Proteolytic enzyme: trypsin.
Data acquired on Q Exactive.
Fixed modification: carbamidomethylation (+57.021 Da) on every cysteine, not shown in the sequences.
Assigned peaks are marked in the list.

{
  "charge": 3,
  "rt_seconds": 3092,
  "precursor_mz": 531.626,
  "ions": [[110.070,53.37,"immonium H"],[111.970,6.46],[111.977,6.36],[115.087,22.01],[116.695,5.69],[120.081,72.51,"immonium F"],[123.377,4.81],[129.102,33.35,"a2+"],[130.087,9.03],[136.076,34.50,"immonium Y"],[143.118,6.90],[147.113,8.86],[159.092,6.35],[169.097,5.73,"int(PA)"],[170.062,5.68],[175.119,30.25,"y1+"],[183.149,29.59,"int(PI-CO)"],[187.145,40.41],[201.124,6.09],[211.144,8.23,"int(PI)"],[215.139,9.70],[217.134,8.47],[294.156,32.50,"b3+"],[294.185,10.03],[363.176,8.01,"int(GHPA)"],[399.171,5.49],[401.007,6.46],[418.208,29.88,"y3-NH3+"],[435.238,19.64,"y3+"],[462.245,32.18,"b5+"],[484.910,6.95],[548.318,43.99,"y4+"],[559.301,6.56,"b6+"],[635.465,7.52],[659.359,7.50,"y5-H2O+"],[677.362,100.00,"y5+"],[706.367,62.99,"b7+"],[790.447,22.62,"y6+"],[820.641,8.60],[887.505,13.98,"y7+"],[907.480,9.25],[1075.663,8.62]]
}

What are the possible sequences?
VGHPAPFPIELPYR
Probability correct: 99%

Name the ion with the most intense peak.
Peak at m/z 677.362, assigned y5+: the last 5 residues (ELPYR), charge 1+.

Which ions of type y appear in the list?
y1, y3, y4, y5, y6 and y7.

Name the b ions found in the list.
b3, b5, b6 and b7.